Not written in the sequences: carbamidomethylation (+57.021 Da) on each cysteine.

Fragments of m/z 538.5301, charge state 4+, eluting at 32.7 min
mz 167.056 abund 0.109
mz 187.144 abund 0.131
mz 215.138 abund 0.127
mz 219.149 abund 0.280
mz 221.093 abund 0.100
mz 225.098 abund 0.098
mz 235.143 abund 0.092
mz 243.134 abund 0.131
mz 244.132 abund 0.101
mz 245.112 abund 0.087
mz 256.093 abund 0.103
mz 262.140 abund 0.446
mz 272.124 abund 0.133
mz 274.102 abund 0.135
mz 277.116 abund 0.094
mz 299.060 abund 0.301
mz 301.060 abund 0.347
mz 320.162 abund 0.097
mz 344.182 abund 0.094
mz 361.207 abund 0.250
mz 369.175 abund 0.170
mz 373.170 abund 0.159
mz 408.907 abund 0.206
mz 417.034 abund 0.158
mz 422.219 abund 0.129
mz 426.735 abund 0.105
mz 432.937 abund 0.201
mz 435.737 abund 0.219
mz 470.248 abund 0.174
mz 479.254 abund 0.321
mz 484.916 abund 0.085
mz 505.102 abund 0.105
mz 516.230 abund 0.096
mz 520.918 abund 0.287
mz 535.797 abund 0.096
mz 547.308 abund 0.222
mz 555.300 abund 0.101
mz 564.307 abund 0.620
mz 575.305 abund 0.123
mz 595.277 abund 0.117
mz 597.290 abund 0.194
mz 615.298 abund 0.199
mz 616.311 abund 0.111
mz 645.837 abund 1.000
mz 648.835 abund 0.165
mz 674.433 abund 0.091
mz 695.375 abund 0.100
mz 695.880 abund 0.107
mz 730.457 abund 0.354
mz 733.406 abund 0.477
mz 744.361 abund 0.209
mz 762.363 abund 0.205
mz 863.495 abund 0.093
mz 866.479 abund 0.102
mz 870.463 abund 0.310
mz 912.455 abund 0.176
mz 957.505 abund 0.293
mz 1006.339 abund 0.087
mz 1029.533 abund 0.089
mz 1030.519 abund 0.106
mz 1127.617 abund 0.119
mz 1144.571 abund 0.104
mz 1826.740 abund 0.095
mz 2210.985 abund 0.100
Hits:
1. VGDTLEFVYGLSHSVSVVDK - 0.99
Modified residues: none
Formula: C97H151N23O32
Monoisotopic mass: 2150.0895 Da
Error: +0.8 ppm
Explained intensity: 62%
Backbone bonds with an ion: 13 of 19
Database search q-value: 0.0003
From protein: Uclacyanin-3 (UCC3, Q96316)
Protein positions: 49-68
Peak annotations: internal TL-CO 187.144 | internal TL 215.138 | internal YG 221.093 | internal SH 225.098 | internal LE 243.134 | a3 244.132 | y2-NH3 245.112 | internal GDT-H2O 256.093 | y2 262.140 | b3 272.124 | internal GDT 274.102 | internal EF 277.116 | internal VYG 320.162 | y3-NH3 344.182 | y3 361.207 | b4 373.170 | y8-H2O²⁺ 426.735 | y8²⁺ 435.737 | y9-H2O²⁺ 470.248 | y9²⁺ 479.254 | y10²⁺ 535.797 | y5 547.308 | y11-H2O²⁺ 555.300 | y11²⁺ 564.307 | b6-H2O 597.290 | b6 615.298 | y12²⁺ 645.837 | y13²⁺ 695.375 | y13²⁺ 13C 695.880 | y7 733.406 | b7-H2O 744.361 | b7 762.363 | y8 870.463 | y9 957.505 | y11 1127.617

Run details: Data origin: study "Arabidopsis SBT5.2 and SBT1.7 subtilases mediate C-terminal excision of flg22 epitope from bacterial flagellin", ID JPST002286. Sample details: organism: Arabidopsis thaliana; strain: Columbia; material: native 2D gel piece of submerged culture medium; genotype: wild type; medium: B5 liquid medium with 1% sucrose; extract: in-gel Lys-C/trypsin digest; in-gel activity: highest active spot. Digestion protease: trypsin. Fragmentation: HCD; instrument: Q Exactive.